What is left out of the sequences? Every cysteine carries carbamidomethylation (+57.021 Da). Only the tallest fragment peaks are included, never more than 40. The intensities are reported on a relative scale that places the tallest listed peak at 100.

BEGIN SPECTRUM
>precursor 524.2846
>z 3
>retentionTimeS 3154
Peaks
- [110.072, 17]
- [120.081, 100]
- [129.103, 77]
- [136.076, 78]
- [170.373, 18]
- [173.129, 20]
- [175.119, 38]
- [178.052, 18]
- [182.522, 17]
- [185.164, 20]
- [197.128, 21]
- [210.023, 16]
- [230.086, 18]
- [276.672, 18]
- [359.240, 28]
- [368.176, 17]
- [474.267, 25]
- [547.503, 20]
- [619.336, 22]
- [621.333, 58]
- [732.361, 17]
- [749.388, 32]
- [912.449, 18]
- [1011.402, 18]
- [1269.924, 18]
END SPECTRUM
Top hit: LKAAFQYQFDALR
Posterior probability: 0.99
PTMs: none | Calculated monoisotopic mass: 1569.8304 Da | Bond coverage: 6 of 12 | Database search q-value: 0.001 | Protein match: Sphingolipid long chain base-responsive protein PIL1 (ASPBRDRAFT_673367, A0A1L9UMG1) | Residues whose order the peaks leave open: L1-Q6, A11-L12
Matched peaks:
| m/z | ion |
|---|---|
| 120.081 | immonium F |
| 136.076 | immonium Y |
| 175.119 | y1 |
| 359.240 | y3 |
| 474.267 | y4 |
| 621.333 | y5 |
| 732.361 | y6-NH3 |
| 749.388 | y6 |
| 912.449 | y7 |

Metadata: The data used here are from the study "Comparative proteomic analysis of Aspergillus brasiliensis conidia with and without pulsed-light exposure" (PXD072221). The sample under study is from Aspergillus brasiliensis CBS 101740. Sample details: strain: CBS 101740; material: conidia; treatment: pulsed light; dose: 1.24 J/cm2. The sample was digested using trypsin. MS instrument: Q Exactive HF.